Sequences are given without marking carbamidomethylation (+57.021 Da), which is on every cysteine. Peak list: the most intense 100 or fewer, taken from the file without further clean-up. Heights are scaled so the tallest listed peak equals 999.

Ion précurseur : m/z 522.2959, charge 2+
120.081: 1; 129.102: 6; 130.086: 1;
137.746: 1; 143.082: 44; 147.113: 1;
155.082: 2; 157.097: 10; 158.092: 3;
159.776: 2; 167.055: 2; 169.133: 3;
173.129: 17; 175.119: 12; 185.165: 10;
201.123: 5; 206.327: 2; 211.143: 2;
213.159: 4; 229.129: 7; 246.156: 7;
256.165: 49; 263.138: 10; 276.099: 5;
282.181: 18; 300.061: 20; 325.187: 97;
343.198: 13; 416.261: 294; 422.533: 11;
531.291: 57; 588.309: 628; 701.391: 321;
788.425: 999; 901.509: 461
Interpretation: [Carbamyl]-VLSIGDGIAR - 0.85
Modified residues: carbamylation on the N-terminus
Formula: C44H78N14O15
Share of listed intensity explained: 96%
Backbone bonds with an ion: 8 of 9
Source protein: ATP synthase F(1) complex subunit alpha, mitochondrial (ATP5F1A, P25705)
Position in protein: 74-83
Measured neutral mass: 1042.577 Da
Residues whose order the peaks leave open: G7-I8
Fragment matches: b1 (143.082), y1-17 (158.092), internal LS-28 (173.129), y1 (175.119), internal LS (201.123), y2-17 (229.129), y2 (246.156), b2 (256.165), b3-18 (325.187), b3 (343.198), y4 (416.261), y5 (531.291), y6 (588.309), y7 (701.391), y8 (788.425), y9 (901.509)

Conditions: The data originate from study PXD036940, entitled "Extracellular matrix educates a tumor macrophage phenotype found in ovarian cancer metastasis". The material is from Homo sapiens. Sample details: clinical group: ovarian cancer metastasis; extract: ECM enrichment, urea solubilization, trypsin digest. Proteolytic enzyme: trypsin. Tandem mass spectra were obtained on Q Exactive.